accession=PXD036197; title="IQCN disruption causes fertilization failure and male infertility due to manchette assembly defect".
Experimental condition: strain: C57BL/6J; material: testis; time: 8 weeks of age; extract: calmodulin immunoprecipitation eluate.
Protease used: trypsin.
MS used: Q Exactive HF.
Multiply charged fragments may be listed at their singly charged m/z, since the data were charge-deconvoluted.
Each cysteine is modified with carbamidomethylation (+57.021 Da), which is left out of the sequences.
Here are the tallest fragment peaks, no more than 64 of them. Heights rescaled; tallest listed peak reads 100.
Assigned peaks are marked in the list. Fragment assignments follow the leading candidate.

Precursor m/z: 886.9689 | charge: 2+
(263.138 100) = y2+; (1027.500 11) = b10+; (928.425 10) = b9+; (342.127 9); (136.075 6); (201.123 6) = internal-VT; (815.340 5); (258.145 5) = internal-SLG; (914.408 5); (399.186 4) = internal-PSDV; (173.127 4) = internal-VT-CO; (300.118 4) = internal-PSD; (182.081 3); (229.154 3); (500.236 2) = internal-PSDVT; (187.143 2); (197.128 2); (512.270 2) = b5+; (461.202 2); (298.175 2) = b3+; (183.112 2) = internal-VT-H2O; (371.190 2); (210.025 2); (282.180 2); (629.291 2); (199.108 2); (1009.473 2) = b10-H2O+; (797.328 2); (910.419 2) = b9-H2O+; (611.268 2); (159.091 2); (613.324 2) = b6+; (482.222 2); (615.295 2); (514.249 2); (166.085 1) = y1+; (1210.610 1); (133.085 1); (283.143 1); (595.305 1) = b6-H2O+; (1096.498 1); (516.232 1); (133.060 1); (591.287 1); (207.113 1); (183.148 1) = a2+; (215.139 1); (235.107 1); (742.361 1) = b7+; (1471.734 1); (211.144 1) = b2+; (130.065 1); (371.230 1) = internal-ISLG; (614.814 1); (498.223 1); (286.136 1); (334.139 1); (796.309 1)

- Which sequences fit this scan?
  LPSDVTEGEVISLGLPF
ID confidence: 0.99

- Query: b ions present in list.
  b2, b3, b5, b6, b7, b9 and b10.

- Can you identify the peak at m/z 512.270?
  The peak at m/z 512.270 belongs to b5+, i.e. the first 5 residues (LPSDV), charge 1+.